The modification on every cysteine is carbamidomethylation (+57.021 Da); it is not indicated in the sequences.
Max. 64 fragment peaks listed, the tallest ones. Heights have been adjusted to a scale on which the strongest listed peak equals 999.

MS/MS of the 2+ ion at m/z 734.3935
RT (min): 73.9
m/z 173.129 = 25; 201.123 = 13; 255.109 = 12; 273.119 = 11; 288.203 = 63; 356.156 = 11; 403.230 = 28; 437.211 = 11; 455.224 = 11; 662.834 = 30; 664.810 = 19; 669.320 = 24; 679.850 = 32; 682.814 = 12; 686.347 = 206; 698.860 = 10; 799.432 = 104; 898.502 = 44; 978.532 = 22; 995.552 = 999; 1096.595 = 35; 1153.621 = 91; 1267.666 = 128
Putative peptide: TVNGTPVLPADDLR
Reliability: 99%
Lower-ranked matches: none in contention
Calculated monoisotopic mass: 1466.7729 Da
Bond coverage: 9 of 13
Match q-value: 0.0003
Ions assigned: 288.203 -> y2 | 403.230 -> y3 | 686.347 -> y6 | 799.432 -> y7 | 898.502 -> y8 | 995.552 -> y9 | 1096.595 -> y10 | 1153.621 -> y11 | 1267.666 -> y12 | 201.123 -> b2 | 669.320 -> y6-NH3 | 978.532 -> y9-NH3 | 455.224 -> b5-H2O | 173.129 -> a2 | 255.109 -> int. NGT-H2O | 273.119 -> int. NGT

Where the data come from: The specimen is from Chlamydomonas reinhardtii. Sample details: material: isolated lipid droplets; treatment: nitrogen starvation; genotype: abhd1-1 knockout. The proteins had been digested by trypsin. The experiment used Q Exactive HF as its mass spectrometer.